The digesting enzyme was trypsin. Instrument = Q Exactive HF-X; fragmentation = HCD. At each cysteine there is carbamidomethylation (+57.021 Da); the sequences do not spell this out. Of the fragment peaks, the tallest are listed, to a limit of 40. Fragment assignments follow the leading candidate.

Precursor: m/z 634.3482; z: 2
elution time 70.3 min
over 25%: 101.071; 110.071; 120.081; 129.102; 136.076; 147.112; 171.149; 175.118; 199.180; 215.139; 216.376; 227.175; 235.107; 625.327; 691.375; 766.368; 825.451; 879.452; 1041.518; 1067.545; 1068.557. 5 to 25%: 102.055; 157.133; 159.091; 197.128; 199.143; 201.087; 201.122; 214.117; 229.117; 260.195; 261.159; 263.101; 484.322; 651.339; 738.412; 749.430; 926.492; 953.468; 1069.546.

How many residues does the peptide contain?
It contains 11 residues.

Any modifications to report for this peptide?
No reportable modification.

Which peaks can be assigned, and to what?
175.118: y1; 625.327: y5; 738.412: y6; 825.451: y7; 926.492: y8; 1041.518: y9; 227.175: b2; 199.180: a2; 120.081: F immonium

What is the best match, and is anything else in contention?
LLDTSIFTTTR
How sure: 99%

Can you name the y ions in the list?
y1, y5, y6, y7, y8 and y9.

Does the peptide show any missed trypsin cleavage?
Zero missed sites.

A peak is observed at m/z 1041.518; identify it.
m/z 1041.518 corresponds to y9, i.e. the last 9 residues (DTSIFTTTR), charge 1+.

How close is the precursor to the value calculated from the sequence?
Against the calculated m/z of 634.3483, the error is -0.1 ppm.